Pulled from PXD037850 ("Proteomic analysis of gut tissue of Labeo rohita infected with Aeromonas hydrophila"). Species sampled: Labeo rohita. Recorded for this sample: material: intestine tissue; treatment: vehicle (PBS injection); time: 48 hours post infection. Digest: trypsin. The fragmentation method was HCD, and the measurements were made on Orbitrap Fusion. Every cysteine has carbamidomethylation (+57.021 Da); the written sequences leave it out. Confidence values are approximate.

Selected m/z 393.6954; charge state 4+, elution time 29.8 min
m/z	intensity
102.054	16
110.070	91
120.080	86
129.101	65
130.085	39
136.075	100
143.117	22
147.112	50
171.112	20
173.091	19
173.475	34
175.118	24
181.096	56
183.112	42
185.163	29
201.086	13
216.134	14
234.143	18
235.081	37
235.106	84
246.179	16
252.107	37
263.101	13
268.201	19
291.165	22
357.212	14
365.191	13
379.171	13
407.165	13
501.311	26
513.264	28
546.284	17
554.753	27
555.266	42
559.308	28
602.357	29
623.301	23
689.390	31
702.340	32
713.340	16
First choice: VINHPDGHFYTGSK
Certainty: 90%
Modifications: none; Elemental formula: C71H102N20O21; Explained intensity: 45%; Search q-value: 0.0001; Neutral mass: 1570.752 Da; Order taken from the database: V1-H4, P5-H8, F9-T11
Assignments: 147.112 y1 | 234.143 y2 | 291.165 y3 | 702.340 y6 | 554.753 y10²⁺ | 129.101 y1-H2O | 130.085 y1-NH3 | 216.134 y2-H2O | 185.163 a2 | 365.191 int INH | 407.165 int HPDG | 110.070 imm. H | 120.080 imm. F | 136.075 imm. Y